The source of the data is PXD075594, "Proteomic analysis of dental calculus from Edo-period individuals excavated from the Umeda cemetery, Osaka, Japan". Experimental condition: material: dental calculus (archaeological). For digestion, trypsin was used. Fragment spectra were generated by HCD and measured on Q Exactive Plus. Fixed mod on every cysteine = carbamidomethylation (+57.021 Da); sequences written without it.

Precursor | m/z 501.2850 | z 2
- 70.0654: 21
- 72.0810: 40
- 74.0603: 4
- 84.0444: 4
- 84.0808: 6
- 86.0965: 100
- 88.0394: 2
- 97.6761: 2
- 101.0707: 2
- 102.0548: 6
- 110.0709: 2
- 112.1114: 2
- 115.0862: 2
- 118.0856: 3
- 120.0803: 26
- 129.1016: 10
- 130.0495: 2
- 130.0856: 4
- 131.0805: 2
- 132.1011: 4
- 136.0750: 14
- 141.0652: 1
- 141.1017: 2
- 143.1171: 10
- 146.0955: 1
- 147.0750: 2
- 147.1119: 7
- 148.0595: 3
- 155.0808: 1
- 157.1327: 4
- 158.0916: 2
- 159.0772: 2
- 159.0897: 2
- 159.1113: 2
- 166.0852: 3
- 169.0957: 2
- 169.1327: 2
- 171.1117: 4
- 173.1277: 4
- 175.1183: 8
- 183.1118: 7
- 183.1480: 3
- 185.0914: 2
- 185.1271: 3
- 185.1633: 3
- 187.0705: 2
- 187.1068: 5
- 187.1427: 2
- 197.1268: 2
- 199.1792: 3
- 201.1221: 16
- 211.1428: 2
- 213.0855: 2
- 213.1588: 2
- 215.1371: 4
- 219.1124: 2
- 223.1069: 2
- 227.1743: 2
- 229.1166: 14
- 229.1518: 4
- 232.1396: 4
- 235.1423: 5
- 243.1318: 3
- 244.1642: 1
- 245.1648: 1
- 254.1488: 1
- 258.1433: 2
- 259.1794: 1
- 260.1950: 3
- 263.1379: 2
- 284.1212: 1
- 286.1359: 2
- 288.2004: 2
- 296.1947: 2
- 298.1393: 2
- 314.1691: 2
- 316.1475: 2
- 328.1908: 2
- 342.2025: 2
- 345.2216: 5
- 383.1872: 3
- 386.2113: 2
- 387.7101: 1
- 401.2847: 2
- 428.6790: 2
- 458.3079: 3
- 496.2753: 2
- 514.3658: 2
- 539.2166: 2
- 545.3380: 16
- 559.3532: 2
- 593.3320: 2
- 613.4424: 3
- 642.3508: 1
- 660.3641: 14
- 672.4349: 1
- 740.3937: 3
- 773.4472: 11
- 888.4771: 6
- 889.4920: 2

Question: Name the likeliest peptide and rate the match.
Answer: LN[+0.9840]LDSIIGR
Confidence: near certain
Lower-ranked matches: none in contention

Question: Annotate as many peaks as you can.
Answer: 86.0965 L/I immonium | 88.0394 D immonium | 158.0916 y1-NH3 | 175.1183 y1 | 201.1221 a2 | 229.1166 b2 | 232.1396 y2 | 298.1393 int LDS-H2O | 316.1475 int LDS | 342.2025 b3 | 345.2216 y3 | 458.3079 y4 | 545.3380 y5 | 642.3508 y6-H2O | 660.3641 y6 | 773.4472 y7 | 888.4771 y8

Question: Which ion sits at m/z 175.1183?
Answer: m/z 175.1183, ion y1, the last residue (R), charge 1+.